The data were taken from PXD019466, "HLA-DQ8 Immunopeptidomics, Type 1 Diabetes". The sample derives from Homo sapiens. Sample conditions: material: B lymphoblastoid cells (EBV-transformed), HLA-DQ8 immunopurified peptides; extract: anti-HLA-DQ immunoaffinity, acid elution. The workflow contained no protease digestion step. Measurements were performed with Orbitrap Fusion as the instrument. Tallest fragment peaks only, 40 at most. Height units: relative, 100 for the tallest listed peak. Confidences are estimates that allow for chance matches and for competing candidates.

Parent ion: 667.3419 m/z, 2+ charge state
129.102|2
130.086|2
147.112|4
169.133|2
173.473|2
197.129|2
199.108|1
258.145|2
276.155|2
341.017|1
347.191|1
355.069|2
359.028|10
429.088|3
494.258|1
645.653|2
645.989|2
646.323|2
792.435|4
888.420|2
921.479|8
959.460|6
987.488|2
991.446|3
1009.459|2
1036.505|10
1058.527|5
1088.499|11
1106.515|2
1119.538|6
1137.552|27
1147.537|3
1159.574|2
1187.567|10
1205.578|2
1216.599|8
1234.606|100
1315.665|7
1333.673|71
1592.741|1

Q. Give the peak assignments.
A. 147.112 (y(1) +K) | 276.155 (y(2) +E) | 347.191 (y(3) +A) | 494.258 (y(4) +F) | 792.435 (y(7) +ARA) | 921.479 (y(8) +E) | 1036.505 (y(9) +D) | 1137.552 (y(10) +T) | 1234.606 (y(11) +P) | 197.129 (b(2) +VP) | 987.488 (b(9)) | 1058.527 (b(10) +A) | 1187.567 (b(11) +E) | 129.102 (y(1)-H2O) | 130.086 (y(1)-NH3) | 258.145 (y(2)-H2O) | 1119.538 (y(10)-H2O) | 1216.599 (y(11)-H2O) | 169.133 (a(2)) | 1159.574 (a(11)) | 1333.673 (prec) | 199.108 (internal PT)

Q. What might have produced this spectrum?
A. VPTDEARAFAEK, 99%

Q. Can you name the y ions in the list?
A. y1, y2, y3, y4, y7, y8, y9, y10 and y11.

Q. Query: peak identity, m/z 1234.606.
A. The peak at m/z 1234.606 is the ion y(11), which here means the last 11 residues (PTDEARAFAEK), charge 1+.

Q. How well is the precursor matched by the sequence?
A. A theoretical m/z of 667.3410 puts the error at +1.4 ppm.